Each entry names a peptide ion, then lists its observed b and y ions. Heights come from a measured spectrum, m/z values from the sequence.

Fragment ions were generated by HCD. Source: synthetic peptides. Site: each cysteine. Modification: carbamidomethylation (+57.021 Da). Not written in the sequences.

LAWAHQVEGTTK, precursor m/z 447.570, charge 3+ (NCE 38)
• 147.113 | 83 y1
• 185.128 | 44 b2
• 248.160 | 80 y2
• 349.208 | 20 y3
• 371.208 | 3 b3
• 406.230 | 67 y4
• 450.233 | 100 y8^2+
• 485.751 | 31 y9^2+
• 535.272 | 63 y5
• 578.791 | 9 y10^2+
• 614.309 | 7 y11^2+
• 634.341 | 79 y6
• 707.362 | 4 b6
• 762.399 | 66 y7
• 899.458 | 37 y8
• 970.495 | 32 y9

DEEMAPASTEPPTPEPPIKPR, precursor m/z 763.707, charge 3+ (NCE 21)
• 245.077 | 11 b2
• 354.232 | 1 y6^2+
• 374.119 | 16 b3
• 467.279 | 2 y8^2+
• 505.160 | 10 b4
• 576.197 | 17 b5
• 614.856 | 10 y11^2+
• 679.377 | 2 y12^2+
• 729.901 | 2 y13^2+
• 773.417 | 3 y14^2+
• 808.936 | 3 y15^2+
• 857.462 | 100 y16^2+
• 892.981 | 27 y17^2+
• 958.501 | 18 y18^2+
• 1023.022 | 19 y19^2+
• 1228.705 | 1 y11

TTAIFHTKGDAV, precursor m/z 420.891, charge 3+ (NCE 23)
• 118.086 | 7 y1
• 189.123 | 3 y2
• 203.103 | 19 b2
• 274.140 | 1 b3
• 364.190 | 6 y7^2+
• 437.725 | 22 y8^2+
• 489.267 | 2 y5
• 494.267 | 15 y9^2+
• 529.785 | 100 y10^2+
• 536.775 | 1 b10^2+
• 572.293 | 4 b11^2+
• 580.309 | 51 y11^2+
• 590.314 | 10 y6
• 727.373 | 11 y7
• 874.442 | 11 y8

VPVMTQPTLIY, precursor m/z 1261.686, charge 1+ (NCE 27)
• 197.128 | 9 b2
• 295.165 | 1 y2
• 296.197 | 8 b3
• 427.237 | 11 b4
• 528.285 | 14 b5
• 606.350 | 48 y5
• 656.344 | 100 b6
• 734.408 | 11 y6
• 753.396 | 7 b7
• 835.456 | 2 y7
• 854.444 | 15 b8
• 966.496 | 3 y8
• 967.528 | 45 b9
• 1080.612 | 52 b10
• 1162.618 | 3 y10

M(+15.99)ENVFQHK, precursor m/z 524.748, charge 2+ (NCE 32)
• 147.113 | 24 y1
• 277.085 | 61 b2
• 284.172 | 87 y2
• 386.709 | 6 y6^2+
• 391.128 | 34 b3
• 412.230 | 20 y3
• 490.197 | 28 b4
• 559.299 | 100 y4
• 658.367 | 52 y5
• 772.410 | 90 y6
• 901.453 | 29 y7

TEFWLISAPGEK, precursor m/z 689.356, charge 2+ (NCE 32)
• 147.113 | 2 y1
• 231.098 | 76 b2
• 276.155 | 3 y2
• 333.177 | 4 y3
• 378.166 | 31 b3
• 430.230 | 100 y4
• 501.267 | 20 y5
• 564.245 | 11 b4
• 588.299 | 46 y6
• 677.329 | 5 b5
• 701.383 | 53 y7
• 814.467 | 48 y8
• 1000.546 | 20 y9
• 1147.615 | 11 y10